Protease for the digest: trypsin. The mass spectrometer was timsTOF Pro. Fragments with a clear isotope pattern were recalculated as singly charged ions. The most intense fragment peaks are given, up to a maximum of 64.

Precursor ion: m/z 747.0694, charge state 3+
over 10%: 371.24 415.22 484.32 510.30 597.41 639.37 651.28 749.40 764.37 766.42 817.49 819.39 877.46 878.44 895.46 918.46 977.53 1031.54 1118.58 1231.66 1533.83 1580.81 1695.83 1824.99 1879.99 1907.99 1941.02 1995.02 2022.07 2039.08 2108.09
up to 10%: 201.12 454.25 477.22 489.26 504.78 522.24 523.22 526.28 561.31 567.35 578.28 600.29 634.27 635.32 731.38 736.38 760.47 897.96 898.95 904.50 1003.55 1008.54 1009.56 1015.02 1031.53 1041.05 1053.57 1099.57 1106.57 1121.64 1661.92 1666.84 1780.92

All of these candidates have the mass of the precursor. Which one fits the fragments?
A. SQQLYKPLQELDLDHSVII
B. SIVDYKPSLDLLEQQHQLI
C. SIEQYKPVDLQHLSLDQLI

SIVDYKPSLDLLEQQHQLI, choice B.

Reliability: very high
Fragment ions:
- b2, 201.12
- b4, 415.22
- y8(2+), 504.78
- y4, 510.30
- int. QQHQ, 522.24
- b5, 578.28
- int. PSLDLL, 639.37
- y6-17, 749.40
- y6, 766.42
- y7-18, 877.46
- y7-17, 878.44
- y7, 895.46
- y15-17(2+), 904.50
- b9, 1003.55
- y8, 1008.54
- b10, 1118.58
- y9, 1121.64
- b11, 1231.66
- y13, 1533.83
- y14, 1661.92
- y15, 1824.99
- b17, 1995.02
- y17-17, 2022.07
- y17, 2039.08
- b18, 2108.09